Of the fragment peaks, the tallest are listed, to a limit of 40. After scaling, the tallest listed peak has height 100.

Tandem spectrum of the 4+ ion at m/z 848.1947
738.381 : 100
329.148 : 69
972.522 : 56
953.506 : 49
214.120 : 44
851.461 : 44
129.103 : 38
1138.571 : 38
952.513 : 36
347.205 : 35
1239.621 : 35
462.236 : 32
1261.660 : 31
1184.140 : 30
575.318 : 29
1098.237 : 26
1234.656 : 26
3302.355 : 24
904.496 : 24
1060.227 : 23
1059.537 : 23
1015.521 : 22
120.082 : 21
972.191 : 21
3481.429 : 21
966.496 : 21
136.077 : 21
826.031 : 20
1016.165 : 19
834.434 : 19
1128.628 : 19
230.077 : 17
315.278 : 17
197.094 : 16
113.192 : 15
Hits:
  VNDFGFIETPYKVVKDGQLTGETIYLDATR, probability 90%
Modifications: none
Elemental formula: C154H237N37O49
Monoisotopic mass: 3388.7191 Da
Precursor mass error: +9.0 ppm
Bonds covered: 13 of 29
Measured neutral mass: 3388.750 Da
Order taken from the database: V1-N2, G5-E8, P10-L19, G21-E22, A28-R30
Annotated peaks:
120.082 immonium F
136.077 immonium Y
197.094 b(2)-NH3
214.120 b(2)
230.077 ND internal
329.148 b(3)
347.205 y(3)
462.236 y(4)
575.318 y(5)
738.381 y(6)
834.434 y(7)-NH3
851.461 y(7)
952.513 y(8)
972.191 y(26)+++
972.522 y(26)+++ 13C
1059.537 y(28)+++
1138.571 y(10)
1184.140 y(21)++
1234.656 y(22)++
1239.621 y(11)

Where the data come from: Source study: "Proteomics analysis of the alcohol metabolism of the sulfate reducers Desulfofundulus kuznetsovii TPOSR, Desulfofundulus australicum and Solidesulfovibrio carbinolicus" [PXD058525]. The protease used was trypsin. The instrument was Orbitrap Exploris 480, and the fragmentation method was HCD.